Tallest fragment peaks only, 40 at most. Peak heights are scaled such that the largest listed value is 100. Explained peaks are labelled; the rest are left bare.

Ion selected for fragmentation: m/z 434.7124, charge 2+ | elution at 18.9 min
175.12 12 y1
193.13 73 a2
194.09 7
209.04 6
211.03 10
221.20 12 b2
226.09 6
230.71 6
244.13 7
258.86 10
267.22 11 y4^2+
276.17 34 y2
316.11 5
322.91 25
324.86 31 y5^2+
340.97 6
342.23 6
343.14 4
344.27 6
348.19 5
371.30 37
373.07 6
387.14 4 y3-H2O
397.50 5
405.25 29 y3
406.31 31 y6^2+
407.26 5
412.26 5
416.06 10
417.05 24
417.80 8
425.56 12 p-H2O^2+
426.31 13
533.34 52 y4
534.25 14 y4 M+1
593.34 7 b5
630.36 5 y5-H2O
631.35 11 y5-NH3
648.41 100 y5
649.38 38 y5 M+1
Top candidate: GYDKETR 0.99
Modifications: none
Chemical formula: C36H57N11O14
Monoisotopic mass: 867.4086 Da
Error: +1.8 ppm
Explained intensity: 68%
Bond coverage: 6 of 6
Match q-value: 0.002
Measured neutral mass: 867.410 Da

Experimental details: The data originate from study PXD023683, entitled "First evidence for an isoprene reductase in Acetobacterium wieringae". Sample conditions: organism: enrichment culture (Acetobacterium wieringae and Comamonas sp.); material: cells; medium: H2/bicarbonate minimal medium; treatment: isoprene; time: 10 days. Enzyme: trypsin. Measured on Orbitrap Fusion Lumos (HCD). MS2 resolution: low (0.5 m/z tolerance).